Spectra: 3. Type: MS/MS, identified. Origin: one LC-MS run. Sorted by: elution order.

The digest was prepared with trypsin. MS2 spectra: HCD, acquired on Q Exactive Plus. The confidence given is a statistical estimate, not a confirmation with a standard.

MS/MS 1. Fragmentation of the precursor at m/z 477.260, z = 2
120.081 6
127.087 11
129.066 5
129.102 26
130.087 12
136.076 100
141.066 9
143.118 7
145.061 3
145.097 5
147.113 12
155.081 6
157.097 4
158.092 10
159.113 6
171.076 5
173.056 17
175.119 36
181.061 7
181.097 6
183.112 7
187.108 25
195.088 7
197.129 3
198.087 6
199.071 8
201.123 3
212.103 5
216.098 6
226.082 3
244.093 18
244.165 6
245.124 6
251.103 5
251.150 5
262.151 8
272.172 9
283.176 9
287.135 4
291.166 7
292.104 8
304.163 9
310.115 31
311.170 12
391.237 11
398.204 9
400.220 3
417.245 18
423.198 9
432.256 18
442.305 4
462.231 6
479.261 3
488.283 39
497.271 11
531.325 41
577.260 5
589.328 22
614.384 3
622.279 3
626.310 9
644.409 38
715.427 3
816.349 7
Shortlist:
1. DGHLVAVSR | 0.99
PTMs: none
Calculated mass: 952.5090 Da
Precursor neutral mass: 952.505 Da
Cleavage: one end was not made by the enzyme
Order taken from the database: D1-G2, A6-V7
Marked peaks:
y5+ 531.325
y6+ 644.409
y1+ 175.119
b3+ 310.115
y4+ 432.256
b2+ 173.056
y7++ 391.237
y1-NH3+ 158.092
b4+ 423.198
b3-H2O+ 292.104
y2+ 262.151
y2-NH3+ 245.124
b4++ 212.103
a2+ 145.061

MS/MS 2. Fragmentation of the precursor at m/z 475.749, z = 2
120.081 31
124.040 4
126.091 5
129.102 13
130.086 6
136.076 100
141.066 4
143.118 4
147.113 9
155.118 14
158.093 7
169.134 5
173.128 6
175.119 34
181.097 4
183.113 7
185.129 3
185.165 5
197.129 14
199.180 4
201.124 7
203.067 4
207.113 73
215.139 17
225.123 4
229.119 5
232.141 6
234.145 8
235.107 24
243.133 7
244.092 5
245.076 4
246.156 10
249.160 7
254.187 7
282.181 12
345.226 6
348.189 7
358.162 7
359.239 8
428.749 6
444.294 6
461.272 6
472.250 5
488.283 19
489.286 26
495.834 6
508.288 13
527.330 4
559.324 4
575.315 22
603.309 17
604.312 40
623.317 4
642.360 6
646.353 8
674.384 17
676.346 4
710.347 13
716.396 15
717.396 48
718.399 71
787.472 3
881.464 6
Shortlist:
1. AYLDELAR | 0.99
PTMs: none
Calculated mass: 949.4869 Da
Precursor neutral mass: 949.483 Da
Order taken from the database: A1-Y2
Marked peaks:
imm Y 136.076
a2+ 207.113
y1+ 175.119
b2+ 235.107
y4+ 488.283
y5+ 603.309
y6+ 716.396
y2+ 246.156
y3+ 359.239
y1-NH3+ 158.093
b3+ 348.189
int LDE 358.162

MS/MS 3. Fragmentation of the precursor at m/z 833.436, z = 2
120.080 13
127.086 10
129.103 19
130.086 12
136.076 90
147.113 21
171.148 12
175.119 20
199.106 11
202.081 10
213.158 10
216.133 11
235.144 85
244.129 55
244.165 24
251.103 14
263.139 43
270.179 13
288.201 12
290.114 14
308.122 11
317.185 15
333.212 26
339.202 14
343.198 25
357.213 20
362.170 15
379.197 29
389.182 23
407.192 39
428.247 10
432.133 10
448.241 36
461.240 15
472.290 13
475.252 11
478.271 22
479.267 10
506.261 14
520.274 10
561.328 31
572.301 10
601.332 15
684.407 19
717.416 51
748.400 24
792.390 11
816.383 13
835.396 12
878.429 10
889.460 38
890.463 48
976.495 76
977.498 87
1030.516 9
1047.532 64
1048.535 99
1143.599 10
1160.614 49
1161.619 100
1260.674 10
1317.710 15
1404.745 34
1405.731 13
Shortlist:
1. VYSGVLASGDGVIN(deam)SVK | 0.99
PTMs: deamidation on N14
Calculated mass: 1664.8621 Da
Precursor neutral mass: 1664.857 Da
Order taken from the database: V1-Y2, S3-G4, G9-D10, G11-V12, S15-V16
Marked peaks:
imm Y 136.076
y10+ iso1 977.498
a2+ 235.144
y10+ 976.495
y11+ 1047.532
int SGV 244.129
y7+ 717.416
y12+ 1160.614
b2+ 263.139
b4+ 407.192
y9+ 889.460
y4+ 448.241
y5+ 561.328
a4+ 379.197
y3+ 333.212
b4-H2O+ 389.182
y1+ 147.113
int SGVL 357.213
y1-H2O+ 129.103
b6-H2O+ 601.332
int YS 251.103
int YSG-H2O 290.114
b5+ 506.261
int GVL 270.179
y1-NH3+ 130.086
int YSG 308.122
int VL 213.158
y12-NH3+ 1143.599
y12-NH3++ 572.301